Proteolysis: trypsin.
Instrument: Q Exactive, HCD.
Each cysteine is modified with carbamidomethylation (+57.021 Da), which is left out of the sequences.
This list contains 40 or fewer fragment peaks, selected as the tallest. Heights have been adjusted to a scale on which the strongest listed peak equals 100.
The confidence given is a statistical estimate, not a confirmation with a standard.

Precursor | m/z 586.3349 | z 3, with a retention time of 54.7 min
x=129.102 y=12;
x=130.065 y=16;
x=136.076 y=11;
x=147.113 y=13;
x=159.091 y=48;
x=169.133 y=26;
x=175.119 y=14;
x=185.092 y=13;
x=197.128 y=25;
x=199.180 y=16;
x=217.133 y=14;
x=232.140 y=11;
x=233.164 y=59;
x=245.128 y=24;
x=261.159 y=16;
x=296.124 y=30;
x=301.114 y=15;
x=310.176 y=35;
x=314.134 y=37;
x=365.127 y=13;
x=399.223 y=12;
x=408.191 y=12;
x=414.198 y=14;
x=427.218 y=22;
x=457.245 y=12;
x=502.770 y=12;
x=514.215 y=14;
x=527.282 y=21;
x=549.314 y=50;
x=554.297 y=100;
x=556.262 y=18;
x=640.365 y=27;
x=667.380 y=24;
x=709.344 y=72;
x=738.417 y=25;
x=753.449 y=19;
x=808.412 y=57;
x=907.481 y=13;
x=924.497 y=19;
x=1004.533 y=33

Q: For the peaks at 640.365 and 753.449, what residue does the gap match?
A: Subtraction gives 113.084, which matches the residue mass of leucine or isoleucine (L/I) (113.084).

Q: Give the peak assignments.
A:
  175.119 y_1
  232.140 y_2
  549.314 y_5
  709.344 y_6
  808.412 y_7
  907.481 y_8
  1004.533 y_9
  502.770 y_9^2
  527.282 b_5
  640.365 b_6
  753.449 b_7
  199.180 a_2
  301.114 int DQG
  365.127 int CGF
  414.198 int LDQG

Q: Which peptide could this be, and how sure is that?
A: LLDQGIIPVVCGFLGR [fairly confident, 90%]

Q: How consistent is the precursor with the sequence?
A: The calculated m/z comes out at 586.3308, for an error of +7.0 ppm.

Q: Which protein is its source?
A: Aspartokinase (DNK57_07100, A0A842YNK9, Methanothermobacter thermautotrophicus), residues 131 to 146; the same sequence is also encoded elsewhere (other genes: 1).

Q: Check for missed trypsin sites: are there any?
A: None.

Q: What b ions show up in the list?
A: b5, b6 and b7.